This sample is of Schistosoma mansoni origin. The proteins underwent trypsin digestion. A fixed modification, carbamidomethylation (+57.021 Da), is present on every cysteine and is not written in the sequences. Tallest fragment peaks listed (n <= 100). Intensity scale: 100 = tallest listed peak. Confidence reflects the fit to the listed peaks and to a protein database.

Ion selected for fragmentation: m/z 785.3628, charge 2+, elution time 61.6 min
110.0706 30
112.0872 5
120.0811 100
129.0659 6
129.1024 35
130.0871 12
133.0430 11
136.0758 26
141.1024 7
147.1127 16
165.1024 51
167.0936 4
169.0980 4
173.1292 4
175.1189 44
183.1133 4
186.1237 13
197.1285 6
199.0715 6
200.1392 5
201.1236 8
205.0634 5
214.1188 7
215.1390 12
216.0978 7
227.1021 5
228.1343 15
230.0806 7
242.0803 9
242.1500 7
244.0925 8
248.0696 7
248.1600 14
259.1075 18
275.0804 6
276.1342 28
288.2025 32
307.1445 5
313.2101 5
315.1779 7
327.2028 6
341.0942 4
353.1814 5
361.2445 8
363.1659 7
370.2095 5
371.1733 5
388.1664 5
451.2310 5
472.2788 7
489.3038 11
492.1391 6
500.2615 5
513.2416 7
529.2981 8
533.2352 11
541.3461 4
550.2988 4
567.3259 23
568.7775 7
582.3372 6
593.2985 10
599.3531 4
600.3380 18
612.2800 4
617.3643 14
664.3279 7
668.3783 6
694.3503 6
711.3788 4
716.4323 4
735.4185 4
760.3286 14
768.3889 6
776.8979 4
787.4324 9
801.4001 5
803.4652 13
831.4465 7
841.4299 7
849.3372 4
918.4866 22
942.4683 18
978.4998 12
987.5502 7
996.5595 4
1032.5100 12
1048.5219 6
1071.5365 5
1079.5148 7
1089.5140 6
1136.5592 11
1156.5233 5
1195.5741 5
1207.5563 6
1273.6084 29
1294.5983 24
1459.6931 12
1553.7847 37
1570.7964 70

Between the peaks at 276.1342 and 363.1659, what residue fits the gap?
Difference 87.0317, in line with serine (S) (residue mass 87.0320).

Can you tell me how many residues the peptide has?
13 residues in total.

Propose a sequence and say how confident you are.
1. FQSCEDSVQQLTK	99%

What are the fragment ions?
120.0811 = immonium F | 129.1024 = y1-H2O | 130.0871 = y1-NH3 | 133.0430 = immonium C(cam) | 147.1127 = y1 | 248.1600 = y2 | 259.1075 = b2-NH3 | 276.1342 = b2 | 361.2445 = y3 | 363.1659 = b3 | 370.2095 = internal-QQL | 451.2310 = y8-NH3^2 | 472.2788 = y4-NH3 | 489.3038 = y4 | 492.1391 = internal-SCED | 599.3531 = y5-H2O | 600.3380 = y5-NH3 | 617.3643 = y5 | 716.4323 = y6 | 803.4652 = y7 | 918.4866 = y8 | 1207.5563 = y10 | 1294.5983 = y11

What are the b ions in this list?
b2 and b3.